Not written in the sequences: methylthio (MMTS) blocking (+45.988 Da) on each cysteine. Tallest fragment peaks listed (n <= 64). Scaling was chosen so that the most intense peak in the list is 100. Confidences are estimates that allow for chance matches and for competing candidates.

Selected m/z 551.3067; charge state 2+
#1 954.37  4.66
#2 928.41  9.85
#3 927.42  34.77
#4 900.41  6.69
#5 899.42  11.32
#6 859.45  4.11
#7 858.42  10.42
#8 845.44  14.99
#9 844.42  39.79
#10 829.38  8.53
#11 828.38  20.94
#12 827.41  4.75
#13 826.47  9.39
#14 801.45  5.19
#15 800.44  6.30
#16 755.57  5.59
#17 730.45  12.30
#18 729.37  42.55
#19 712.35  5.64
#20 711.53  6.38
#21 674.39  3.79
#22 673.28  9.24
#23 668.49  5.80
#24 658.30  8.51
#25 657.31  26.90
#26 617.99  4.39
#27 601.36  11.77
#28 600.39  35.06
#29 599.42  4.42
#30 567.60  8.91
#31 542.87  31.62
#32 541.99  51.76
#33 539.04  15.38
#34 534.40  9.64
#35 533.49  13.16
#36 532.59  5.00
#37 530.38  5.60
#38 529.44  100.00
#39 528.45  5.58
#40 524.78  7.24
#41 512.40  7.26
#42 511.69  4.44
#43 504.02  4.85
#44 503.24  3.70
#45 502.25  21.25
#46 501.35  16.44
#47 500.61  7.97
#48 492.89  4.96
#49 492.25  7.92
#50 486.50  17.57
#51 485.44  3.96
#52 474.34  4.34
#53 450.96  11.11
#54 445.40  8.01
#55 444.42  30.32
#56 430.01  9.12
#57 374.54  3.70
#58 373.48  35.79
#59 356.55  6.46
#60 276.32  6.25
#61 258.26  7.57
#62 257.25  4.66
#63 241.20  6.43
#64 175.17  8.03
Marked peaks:
175.17 → y(1)
501.35 → y(4)
600.39 → y(5)
844.42 → y(7)
258.26 → b(2)
502.25 → b(4)
828.38 → b(7)
927.42 → b(8)
257.25 → y(2)-NH3
826.47 → y(7)-H2O
241.20 → b(2)-NH3
474.34 → a(4)
800.44 → a(7)
373.48 → y(3) or b(3)
729.37 → y(6) or b(6)
541.99 → p-H2O(2+)
503.24 → b(4)+i
829.38 → b(7)+i
845.44 → y(7)+i
928.41 → b(8)+i
Likeliest peptide: TRDEVQVVR
Est. probability: 99%
Formula: C45H80N16O16 | Theoretical neutral mass: 1100.5938 Da | Precursor mass error: +4.6 ppm | Explained intensity: 44% | Bonds covered: 5 of 8 | Protein: Pyruvate dehydrogenase E1 component subunit alpha (BEMITA_LOCUS6474, A0A9P0F3K3) | Protein positions: 308-316 | Neutral mass: 1100.599 Da

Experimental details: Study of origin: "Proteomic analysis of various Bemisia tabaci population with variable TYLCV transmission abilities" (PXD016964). This sample is of Bemisia tabaci origin. Experimental condition: material: whole adult insects; medium: cotton seedlings. Proteolytic enzyme: trypsin. Acquisition instrument: LTQ Orbitrap Velos. Low-resolution MS/MS; allow 0.5 m/z on fragment masses.